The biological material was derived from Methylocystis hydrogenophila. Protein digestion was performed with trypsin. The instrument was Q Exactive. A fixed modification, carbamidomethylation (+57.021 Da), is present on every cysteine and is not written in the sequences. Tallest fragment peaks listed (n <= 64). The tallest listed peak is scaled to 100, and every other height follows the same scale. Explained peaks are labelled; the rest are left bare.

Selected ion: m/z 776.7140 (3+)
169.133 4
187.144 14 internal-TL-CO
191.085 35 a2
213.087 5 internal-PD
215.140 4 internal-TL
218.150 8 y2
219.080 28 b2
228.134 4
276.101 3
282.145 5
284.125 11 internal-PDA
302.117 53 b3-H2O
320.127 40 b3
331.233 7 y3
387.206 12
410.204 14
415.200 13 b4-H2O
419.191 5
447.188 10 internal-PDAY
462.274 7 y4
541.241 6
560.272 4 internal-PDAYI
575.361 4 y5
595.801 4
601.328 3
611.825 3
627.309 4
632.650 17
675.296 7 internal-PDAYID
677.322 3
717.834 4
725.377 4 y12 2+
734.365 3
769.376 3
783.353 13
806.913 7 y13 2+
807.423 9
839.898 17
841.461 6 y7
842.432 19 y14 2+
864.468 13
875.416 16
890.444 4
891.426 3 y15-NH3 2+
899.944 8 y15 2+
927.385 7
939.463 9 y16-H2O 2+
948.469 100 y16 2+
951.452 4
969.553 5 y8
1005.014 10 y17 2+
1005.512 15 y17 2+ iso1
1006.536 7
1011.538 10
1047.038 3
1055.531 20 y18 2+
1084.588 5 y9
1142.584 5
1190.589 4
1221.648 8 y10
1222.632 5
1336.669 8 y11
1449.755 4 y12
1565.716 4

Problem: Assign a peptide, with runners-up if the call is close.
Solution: SMTLPDAYIDHDKHELMIAK
Match probability: 99%

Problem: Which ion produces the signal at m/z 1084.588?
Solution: m/z 1084.588 represents y9, namely the last 9 residues (DKHELMIAK), charge 1+.